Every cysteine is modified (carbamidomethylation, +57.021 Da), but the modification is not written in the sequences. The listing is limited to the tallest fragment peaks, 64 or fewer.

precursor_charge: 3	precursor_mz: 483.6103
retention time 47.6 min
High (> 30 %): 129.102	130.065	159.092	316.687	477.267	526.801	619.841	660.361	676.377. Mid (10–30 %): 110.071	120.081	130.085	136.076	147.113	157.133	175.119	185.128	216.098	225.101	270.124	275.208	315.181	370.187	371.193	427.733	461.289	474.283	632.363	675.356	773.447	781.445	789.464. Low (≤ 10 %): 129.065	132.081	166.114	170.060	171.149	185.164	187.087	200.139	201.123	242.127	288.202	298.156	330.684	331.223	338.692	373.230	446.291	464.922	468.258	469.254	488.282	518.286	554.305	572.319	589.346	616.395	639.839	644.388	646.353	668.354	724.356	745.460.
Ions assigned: 660.361 is b5; 159.092 is imm(W); 676.377 is y5; 129.102 is y1-18; 474.283 is b4; 632.363 is a5; 120.081 is imm(F); 147.113 is y1; 461.289 is y3; 130.085 is y1-17; 789.464 is y6; 773.447 is b6; 275.208 is y2; 330.684 is b5^2+; 572.319 is y4-17; 589.346 is y4; 338.692 is y5^2+
Leading candidate: LRGFWLSQWKK
Match confidence: 99%
Mods: none
Calculated mass: 1447.8088 Da
Observed mass: 1447.809 Da
Order taken from the database: L1-F4

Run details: The study covers Homo sapiens and Mus musculus. Sample details: strain: C57BL/6; material: cerebellum; genotype: wild type; extract: whole tissue lysate (8 M urea); method: Orbitrap Exploris 480. The digesting enzyme was trypsin. Ions fragmented via HCD.